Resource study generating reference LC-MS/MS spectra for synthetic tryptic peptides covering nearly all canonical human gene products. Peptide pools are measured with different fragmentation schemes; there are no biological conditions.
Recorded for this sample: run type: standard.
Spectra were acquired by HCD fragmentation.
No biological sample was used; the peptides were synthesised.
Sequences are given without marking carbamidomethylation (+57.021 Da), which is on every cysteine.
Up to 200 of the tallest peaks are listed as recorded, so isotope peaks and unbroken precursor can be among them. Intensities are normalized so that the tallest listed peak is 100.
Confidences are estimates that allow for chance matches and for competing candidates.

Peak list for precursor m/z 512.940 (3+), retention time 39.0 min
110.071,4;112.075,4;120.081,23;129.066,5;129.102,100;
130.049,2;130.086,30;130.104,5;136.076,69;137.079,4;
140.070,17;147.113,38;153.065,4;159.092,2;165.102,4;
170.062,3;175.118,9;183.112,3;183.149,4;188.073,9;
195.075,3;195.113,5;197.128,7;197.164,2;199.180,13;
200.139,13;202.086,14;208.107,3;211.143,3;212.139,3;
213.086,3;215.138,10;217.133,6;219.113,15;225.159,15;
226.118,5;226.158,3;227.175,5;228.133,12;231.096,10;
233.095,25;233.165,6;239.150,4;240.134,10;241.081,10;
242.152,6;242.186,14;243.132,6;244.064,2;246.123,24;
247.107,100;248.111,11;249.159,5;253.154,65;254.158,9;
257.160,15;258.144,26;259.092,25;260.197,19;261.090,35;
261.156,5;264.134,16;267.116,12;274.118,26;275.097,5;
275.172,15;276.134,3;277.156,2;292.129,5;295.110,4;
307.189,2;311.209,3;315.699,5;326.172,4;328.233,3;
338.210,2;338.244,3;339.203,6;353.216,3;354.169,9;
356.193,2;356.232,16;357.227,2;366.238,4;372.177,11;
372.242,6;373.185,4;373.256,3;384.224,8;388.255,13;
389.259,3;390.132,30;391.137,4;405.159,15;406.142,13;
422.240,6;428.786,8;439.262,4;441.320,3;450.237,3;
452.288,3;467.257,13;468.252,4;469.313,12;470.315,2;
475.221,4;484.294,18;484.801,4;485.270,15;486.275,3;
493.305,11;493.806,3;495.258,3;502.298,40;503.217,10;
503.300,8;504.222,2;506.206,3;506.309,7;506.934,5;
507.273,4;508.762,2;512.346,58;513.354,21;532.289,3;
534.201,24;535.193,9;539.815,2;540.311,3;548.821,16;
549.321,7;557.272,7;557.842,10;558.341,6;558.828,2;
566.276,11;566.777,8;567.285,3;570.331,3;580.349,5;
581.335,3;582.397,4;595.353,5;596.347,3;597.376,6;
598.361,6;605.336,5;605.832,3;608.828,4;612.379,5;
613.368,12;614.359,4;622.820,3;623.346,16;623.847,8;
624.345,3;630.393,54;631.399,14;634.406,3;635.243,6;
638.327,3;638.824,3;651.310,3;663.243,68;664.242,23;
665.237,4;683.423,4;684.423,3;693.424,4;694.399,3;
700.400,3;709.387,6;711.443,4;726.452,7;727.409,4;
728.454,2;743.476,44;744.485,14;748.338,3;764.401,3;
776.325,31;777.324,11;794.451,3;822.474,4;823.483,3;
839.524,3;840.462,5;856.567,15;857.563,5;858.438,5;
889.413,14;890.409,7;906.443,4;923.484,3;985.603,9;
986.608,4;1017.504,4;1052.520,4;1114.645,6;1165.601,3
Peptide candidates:
- QYMEEIIKNIQK, probability 99%
Modifications: none; Chemical formula: C68H113N17O21S; Intensity explained: 59%; Bonds covered: 10 of 11; Observed mass: 1535.798 Da; Order not shown by the fragments: Q1-Y2
Peak annotations: 129.102 (y1-H2O); 130.086 (y1-NH3); 130.104 (y1-H2O 13C); 136.076 (imm Y); 137.079 (imm Y 13C); 147.113 (y1); 199.180 (internal-II-CO); 200.139 (internal-NI-CO); 215.138 (internal-EI-CO); 227.175 (internal-II); 228.133 (internal-NI); 231.096 (internal-EE-CO); 233.095 (internal-ME-CO); 241.081 (internal-EE-H2O); 242.152 (internal-IQ); 242.186 (internal-IK); 243.132 (internal-EI); 257.160 (y2-H2O); 258.144 (y2-NH3); 259.092 (internal-EE); 261.090 (internal-ME); 264.134 (a2); 267.116 (internal-YM-CO); 274.118 (b2-H2O); 275.172 (y2); 292.129 (b2); 295.110 (internal-YM); 307.189 (y5-NH3²⁺); 315.699 (y5²⁺); 354.169 (internal-EEI-H2O); 356.193 (internal-NIQ); 356.232 (internal-IKN); 372.177 (internal-EEI); 372.242 (y6²⁺); 388.255 (y3); 389.259 (y3 13C); 390.132 (internal-MEE); 391.137 (internal-MEE 13C); 405.159 (b3-H2O); 406.142 (b3-NH3); 428.786 (y7²⁺); 469.313 (internal-IIKN); 470.315 (internal-IIKN 13C); 485.270 (y4-NH3); 486.275 (y4-NH3 13C); 493.305 (y8²⁺); 493.806 (y8²⁺ 13C); 502.298 (y4); 503.217 (internal-MEEI); 503.300 (y4 13C); 504.222 (internal-MEEI 13C); 506.934 (precursor-H2O³⁺); 534.201 (b4-H2O); 548.821 (y9-H2O²⁺); 549.321 (y9-H2O²⁺ 13C); 566.276 (b9-H2O²⁺); 566.777 (b9-H2O²⁺ 13C); 613.368 (y5-NH3); 622.820 (b10-H2O²⁺); 623.346 (y10²⁺); 623.847 (y10²⁺ 13C); 624.345 (y10²⁺ 13C2); 630.393 (y5); 631.399 (y5 13C); 663.243 (b5-H2O); 664.242 (b5-H2O 13C); 726.452 (y6-NH3); 743.476 (y6); 744.485 (y6 13C); 776.325 (b6-H2O); 777.324 (b6-H2O 13C); 856.567 (y7); 889.413 (b7-H2O); 890.409 (b7-H2O 13C); 985.603 (y8); 986.608 (y8 13C); 1017.504 (b8-H2O); 1114.645 (y9)